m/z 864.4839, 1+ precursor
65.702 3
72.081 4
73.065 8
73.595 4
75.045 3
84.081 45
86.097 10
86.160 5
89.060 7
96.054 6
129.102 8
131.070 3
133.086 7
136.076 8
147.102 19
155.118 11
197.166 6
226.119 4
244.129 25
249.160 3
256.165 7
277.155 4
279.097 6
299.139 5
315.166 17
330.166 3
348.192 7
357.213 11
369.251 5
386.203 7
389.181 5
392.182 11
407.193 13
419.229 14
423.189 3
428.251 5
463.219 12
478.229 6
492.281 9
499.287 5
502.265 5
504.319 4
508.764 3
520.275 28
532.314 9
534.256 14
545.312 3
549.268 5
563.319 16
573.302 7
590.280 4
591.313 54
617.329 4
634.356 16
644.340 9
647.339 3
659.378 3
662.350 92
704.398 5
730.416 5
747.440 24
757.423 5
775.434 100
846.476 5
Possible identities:
#1 KDYLAAIA (0.98)
Mods: none
Formula: C40H65N9O12
Monoisotopic mass: 863.4753 Da
Mass error: +1.6 ppm
Backbone bonds with an ion: 6 of 7
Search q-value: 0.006
Protein match: Proteasome subunit alpha type-2 (PSMA2, P25787)
Organism: Homo sapiens
Observed mass: 863.477 Da
Marked peaks: b7 = 775.434, b6 = 662.350, b5 = 591.313, imm(K-NH3) = 84.081, b4 = 520.275, b2 = 244.129, a7 = 747.440, a6 = 634.356, a5 = 563.319, int(YLAA) = 419.229, b3 = 407.193, int(DYLA) = 463.219, int(DYL) = 392.182, imm(L/I) = 86.097, a4 = 492.281, b6-H2O = 644.340, imm(Y) = 136.076, b5-H2O = 573.302, int(YLA) = 348.192, y3-H2O = 256.165, int(DY) = 279.097, int(LAAI) = 369.251, b4-H2O = 502.265, parent-H2O = 846.476, b7-H2O = 757.423, int(YL) = 277.155, int(YL-CO) = 249.160

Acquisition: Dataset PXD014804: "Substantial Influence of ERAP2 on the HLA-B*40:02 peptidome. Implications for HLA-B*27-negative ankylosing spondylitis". The analysed material came from Homo sapiens. Experimental condition: strain: HMy2.C1R transfected with HLA-B*40:02; material: B lymphoblastoid cells; extract: HLA class I-bound peptides (W6/32 immunoaffinity, acid elution). Measurement was carried out with no protease digestion. The instrument was Q Exactive, and the fragmentation method was HCD.